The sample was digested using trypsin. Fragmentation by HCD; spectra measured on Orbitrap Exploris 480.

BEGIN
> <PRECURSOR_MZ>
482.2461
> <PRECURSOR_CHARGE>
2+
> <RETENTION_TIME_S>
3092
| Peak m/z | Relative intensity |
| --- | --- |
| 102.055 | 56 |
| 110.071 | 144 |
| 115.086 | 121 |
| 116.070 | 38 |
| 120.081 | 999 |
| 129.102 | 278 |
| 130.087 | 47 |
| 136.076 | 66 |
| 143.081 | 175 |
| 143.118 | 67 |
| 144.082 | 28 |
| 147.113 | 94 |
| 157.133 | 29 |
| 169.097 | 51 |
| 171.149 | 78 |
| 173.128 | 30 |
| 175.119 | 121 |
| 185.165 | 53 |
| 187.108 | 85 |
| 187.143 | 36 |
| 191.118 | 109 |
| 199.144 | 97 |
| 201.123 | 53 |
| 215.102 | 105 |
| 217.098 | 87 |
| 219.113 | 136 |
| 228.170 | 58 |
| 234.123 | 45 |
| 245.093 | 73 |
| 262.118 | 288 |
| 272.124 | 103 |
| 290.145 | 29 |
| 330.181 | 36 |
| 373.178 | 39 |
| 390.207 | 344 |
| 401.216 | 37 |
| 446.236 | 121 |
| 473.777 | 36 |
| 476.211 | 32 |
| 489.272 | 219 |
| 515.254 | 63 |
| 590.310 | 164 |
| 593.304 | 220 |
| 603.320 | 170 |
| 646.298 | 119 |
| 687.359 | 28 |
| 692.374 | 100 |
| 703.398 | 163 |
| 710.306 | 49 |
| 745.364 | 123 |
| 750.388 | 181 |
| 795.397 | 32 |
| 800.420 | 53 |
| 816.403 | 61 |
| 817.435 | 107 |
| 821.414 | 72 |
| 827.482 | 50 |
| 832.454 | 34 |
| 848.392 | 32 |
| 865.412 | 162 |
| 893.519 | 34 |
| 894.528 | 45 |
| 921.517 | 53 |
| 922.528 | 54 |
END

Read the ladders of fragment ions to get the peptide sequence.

The precursor appears at m/z 482.2461 with charge 2+; its neutral mass is 962.478 Da.

y ions in order from the C-terminus, measured from water plus a proton (19.018):
y1 175.119: +156.101 = R
y2 290.145: +115.026 = D
y? 446.236: +156.091 = possibly R, or G + V
y? 593.304: +147.068 = F
y? 692.374: +99.070 = V
y? 821.414: +129.040 = E
The gap from the last y ion to the whole peptide (MH+) is 142.07, which corresponds to tentatively A + A

b ladder as read from the N-terminus, with a proton (1.007) as the base:
b2 143.081: +142.074 = tentatively A + A
b3 272.124: +129.043 = E

From these steps alone: [gap 142.074]EVF[gap 156.091]DR.

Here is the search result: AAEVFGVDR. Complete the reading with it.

Gap 142.074 -> AA (142.074)
Gap 156.091 -> GV (156.090)
Total: 962.482 Da calculated, 962.478 Da from the precursor.

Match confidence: near certain
Marked peaks: y1 = 175.119; y2 = 290.145; y4 = 446.236; y5 = 593.304; y6 = 692.374; y7 = 821.414; b2 = 143.081; b3 = 272.124; a2 = 115.086; Imm-E = 102.055; Imm-F = 120.081
Apparently also in the isolation window: FAVMNPER [z=2] - b2 = 219.113; y3 = 401.216; y4 = 515.254; y5 = 646.298; y6 = 745.364; y7 = 816.403